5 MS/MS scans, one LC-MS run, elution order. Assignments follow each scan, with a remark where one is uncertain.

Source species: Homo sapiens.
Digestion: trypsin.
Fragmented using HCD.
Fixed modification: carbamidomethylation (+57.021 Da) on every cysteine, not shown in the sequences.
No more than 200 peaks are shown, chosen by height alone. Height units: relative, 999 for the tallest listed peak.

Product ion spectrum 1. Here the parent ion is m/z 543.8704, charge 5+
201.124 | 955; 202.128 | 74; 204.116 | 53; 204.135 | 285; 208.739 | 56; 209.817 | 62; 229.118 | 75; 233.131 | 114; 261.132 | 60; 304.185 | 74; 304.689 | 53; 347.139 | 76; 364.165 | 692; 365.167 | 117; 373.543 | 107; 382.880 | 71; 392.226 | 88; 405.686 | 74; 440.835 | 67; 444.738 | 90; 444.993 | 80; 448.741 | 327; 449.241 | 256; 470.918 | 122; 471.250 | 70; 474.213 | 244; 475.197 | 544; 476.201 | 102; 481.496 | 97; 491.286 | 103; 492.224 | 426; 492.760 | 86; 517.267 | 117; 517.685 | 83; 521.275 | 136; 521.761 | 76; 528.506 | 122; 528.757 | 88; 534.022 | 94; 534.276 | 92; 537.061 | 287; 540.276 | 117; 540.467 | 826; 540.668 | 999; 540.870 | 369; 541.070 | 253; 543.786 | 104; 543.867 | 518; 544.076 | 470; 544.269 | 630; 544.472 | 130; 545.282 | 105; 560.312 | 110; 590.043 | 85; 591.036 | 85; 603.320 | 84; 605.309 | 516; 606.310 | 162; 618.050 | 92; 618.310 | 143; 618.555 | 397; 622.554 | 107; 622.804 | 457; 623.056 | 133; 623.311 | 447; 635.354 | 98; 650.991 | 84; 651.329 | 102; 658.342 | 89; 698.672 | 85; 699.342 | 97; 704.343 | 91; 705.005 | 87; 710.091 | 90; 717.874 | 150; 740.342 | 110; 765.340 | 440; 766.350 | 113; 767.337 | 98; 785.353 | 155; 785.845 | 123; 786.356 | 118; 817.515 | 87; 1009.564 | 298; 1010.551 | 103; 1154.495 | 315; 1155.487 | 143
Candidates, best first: {"DLIRHFNIHTGEKPYECLQCGK": "very strong"}
PTMs: only the fixed ones
Molecular formula: C118H183N35O35S2
Calculated monoisotopic mass: 2714.3057 Da
Cleavages seen: 10 of 21
Assigned peaks: [(201.124, "a2"), (202.128, "a2 isotope"), (204.135, "y2"), (229.118, "b2"), (347.139, "y3-NH3"), (364.165, "y3"), (365.167, "y3 isotope"), (382.880, "b9 3+"), (448.741, "b7 2+"), (449.241, "b7 2+ isotope"), (474.213, "y4-H2O"), (475.197, "y4-NH3"), (476.201, "y4-NH3 isotope"), (492.224, "y4"), (521.275, "b13 3+"), (540.467, "prec-NH3 5+"), (540.668, "prec-NH3 5+ isotope"), (540.870, "prec-NH3 5+ 2nd isotope"), (541.070, "prec-NH3 5+ 3rd isotope"), (543.867, "prec 5+"), (605.309, "y5"), (606.310, "y5 isotope"), (704.343, "b17 3+"), (765.340, "y6"), (785.353, "y13 2+"), (1009.564, "b8"), (1154.495, "y9")]

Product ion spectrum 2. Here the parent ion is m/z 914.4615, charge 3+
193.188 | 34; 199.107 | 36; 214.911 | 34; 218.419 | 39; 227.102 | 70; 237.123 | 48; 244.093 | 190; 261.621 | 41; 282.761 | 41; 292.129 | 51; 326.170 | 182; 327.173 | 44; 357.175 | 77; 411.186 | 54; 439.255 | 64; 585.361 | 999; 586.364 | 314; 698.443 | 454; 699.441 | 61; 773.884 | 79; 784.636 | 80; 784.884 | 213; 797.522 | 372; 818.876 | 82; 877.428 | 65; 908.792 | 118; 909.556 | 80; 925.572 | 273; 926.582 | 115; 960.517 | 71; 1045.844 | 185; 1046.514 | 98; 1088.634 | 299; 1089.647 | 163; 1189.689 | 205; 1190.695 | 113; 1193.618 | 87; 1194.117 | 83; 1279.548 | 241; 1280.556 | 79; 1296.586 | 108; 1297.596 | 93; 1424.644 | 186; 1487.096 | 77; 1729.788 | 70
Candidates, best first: {"QDLAYERQYEQQTYQVIPEVIK": "strong"}
PTMs: none
Molecular formula: C123H189N31O40
Calculated monoisotopic mass: 2740.3708 Da
Cleavages seen: 9 of 21
Assigned peaks: [(199.107, "int(PE-CO)"), (227.102, "int(PE)"), (244.093, "b2"), (292.129, "int(QY)"), (326.170, "int(PEV)"), (327.173, "int(PEV) isotope"), (357.175, "b3"), (411.186, "b4-NH3"), (439.255, "int(VIPE)"), (585.361, "y5"), (586.364, "y5 isotope"), (698.443, "y6"), (699.441, "y6 isotope"), (908.792, "prec-NH3 3+"), (925.572, "y8"), (926.582, "y8 isotope"), (1088.634, "y9"), (1089.647, "y9 isotope"), (1189.689, "y10"), (1190.695, "y10 isotope"), (1279.548, "b10-NH3"), (1280.556, "b10-NH3 isotope"), (1296.586, "b10"), (1297.596, "b10 isotope"), (1424.644, "b11")]

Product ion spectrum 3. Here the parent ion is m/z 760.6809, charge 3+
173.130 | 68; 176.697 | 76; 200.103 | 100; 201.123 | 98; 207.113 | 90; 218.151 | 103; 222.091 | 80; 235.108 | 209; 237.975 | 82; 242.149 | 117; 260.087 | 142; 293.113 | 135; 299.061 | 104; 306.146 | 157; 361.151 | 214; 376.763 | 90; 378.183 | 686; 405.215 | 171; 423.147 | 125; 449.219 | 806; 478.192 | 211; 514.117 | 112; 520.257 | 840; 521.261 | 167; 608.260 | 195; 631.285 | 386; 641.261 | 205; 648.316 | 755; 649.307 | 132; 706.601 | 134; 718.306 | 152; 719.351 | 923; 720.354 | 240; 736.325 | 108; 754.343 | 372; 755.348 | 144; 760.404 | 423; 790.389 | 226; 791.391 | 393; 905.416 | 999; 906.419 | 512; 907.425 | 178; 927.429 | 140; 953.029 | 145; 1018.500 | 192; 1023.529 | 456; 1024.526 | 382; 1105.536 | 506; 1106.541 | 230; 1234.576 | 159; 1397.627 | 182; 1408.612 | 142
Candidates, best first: {"GDSFAYIQYESLDAAQAACAK picked at isotope +1": "moderate", "GDSFAYIQ[+0.9840]YESLDAAQAACAK": "very weak"}
The 1 Da shift has two readings: isotope or deamidation.
Assigned peaks, taking the likeliest candidate: [(200.103, "int(AQ)"), (201.123, "y2-NH3"), (207.113, "int(SF-CO)"), (218.151, "y2"), (235.108, "int(SF)"), (242.149, "int(IQ)"), (260.087, "b3"), (293.113, "int(YE)"), (306.146, "int(SFA)"), (361.151, "y3-NH3"), (378.183, "y3"), (405.215, "int(YIQ)"), (449.219, "y4"), (478.192, "b5"), (520.257, "y5"), (521.261, "y5 isotope"), (631.285, "y6-NH3"), (641.261, "b6"), (648.316, "y6"), (719.351, "y7"), (720.354, "y7 isotope"), (736.325, "b7-H2O"), (754.343, "b7"), (755.348, "b7 isotope"), (790.389, "y8"), (791.391, "y8 isotope"), (905.416, "y9"), (906.419, "y9 isotope"), (907.425, "y9 2nd isotope"), (1018.500, "y10"), (1105.536, "y11"), (1106.541, "y11 isotope"), (1234.576, "y12")]

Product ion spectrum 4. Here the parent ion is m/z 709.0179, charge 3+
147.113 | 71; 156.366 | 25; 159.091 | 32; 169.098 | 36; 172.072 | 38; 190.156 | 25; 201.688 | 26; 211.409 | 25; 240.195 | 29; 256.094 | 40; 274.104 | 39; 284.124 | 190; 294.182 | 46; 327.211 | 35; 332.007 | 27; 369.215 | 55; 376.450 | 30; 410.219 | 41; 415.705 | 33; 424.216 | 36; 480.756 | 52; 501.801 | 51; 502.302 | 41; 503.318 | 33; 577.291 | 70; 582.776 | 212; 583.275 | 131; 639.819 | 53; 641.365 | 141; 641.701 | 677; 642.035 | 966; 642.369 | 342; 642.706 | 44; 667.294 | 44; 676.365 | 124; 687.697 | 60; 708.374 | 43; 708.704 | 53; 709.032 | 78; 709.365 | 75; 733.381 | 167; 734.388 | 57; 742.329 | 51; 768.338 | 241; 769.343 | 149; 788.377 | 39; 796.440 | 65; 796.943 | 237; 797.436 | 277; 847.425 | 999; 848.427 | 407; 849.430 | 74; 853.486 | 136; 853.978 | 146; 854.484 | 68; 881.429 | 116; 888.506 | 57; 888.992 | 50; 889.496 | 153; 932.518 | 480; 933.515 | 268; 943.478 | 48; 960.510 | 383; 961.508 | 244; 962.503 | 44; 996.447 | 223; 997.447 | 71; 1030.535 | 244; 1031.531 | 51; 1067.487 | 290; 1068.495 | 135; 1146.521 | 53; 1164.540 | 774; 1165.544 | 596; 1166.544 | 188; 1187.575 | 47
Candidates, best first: {"CRLFVGNLPADITEDEFK picked at isotope +1": "strong"}
PTMs: only the fixed ones
Molecular formula: C94H146N24O30S
Calculated monoisotopic mass: 2123.0357 Da
Cleavages seen: 12 of 17
Assigned peaks: [(147.113, "y1"), (169.098, "int(PA)"), (172.072, "int(GN)"), (284.124, "int(PAD)"), (294.182, "y2"), (415.705, "b7-NH3 2+"), (424.216, "b7 2+"), (480.756, "b8 2+"), (577.291, "b4"), (582.776, "y10 2+"), (583.275, "y10 2+ isotope"), (667.294, "y5"), (676.365, "b5"), (733.381, "b6"), (734.388, "b6 isotope"), (768.338, "y6"), (769.343, "y6 isotope"), (847.425, "b7"), (848.427, "b7 isotope"), (849.430, "b7 2nd isotope"), (881.429, "y7"), (932.518, "a8"), (933.515, "a8 isotope"), (943.478, "b8-NH3"), (960.510, "b8"), (961.508, "b8 isotope"), (962.503, "b8 2nd isotope"), (996.447, "y8"), (997.447, "y8 isotope"), (1067.487, "y9"), (1068.495, "y9 isotope"), (1146.521, "y10-H2O"), (1164.540, "y10"), (1165.544, "y10 isotope"), (1166.544, "y10 2nd isotope")]

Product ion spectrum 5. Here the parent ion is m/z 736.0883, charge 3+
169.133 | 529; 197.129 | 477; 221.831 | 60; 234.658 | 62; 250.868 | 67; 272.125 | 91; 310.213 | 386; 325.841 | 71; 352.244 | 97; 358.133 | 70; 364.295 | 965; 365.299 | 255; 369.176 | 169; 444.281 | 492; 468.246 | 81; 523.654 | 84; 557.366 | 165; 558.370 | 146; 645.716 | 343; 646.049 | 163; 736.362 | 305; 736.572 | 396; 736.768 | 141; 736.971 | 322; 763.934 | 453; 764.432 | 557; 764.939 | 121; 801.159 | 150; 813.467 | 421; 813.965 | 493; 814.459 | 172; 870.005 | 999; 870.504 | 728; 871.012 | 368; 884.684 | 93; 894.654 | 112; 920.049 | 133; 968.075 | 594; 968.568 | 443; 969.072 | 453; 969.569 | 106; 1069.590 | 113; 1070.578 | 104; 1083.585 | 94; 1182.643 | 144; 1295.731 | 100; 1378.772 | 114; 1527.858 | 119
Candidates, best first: {"[+43.0058]-DIPVLVATDVAARGLDIPSIK": "strong"}
PTMs: carbamylation on the N-terminus
Molecular formula: C98H168N26O31
Calculated monoisotopic mass: 2205.2369 Da
Cleavages seen: 7 of 20
Assigned peaks: [(272.125, "b2"), (310.213, "int(IPV)"), (369.176, "b3"), (444.281, "y4"), (468.246, "b4"), (557.366, "y5"), (645.716, "y19 3+"), (646.049, "y19 3+ isotope"), (763.934, "y15 2+"), (764.432, "y15 2+ isotope"), (764.939, "y15 2+ 2nd isotope"), (813.467, "y16 2+"), (813.965, "y16 2+ isotope"), (870.005, "y17 2+"), (870.504, "y17 2+ isotope"), (871.012, "y17 2+ 2nd isotope"), (968.075, "y19 2+"), (968.568, "y19 2+ isotope"), (969.072, "y19 2+ 2nd isotope"), (969.569, "y19 2+ 3rd isotope")]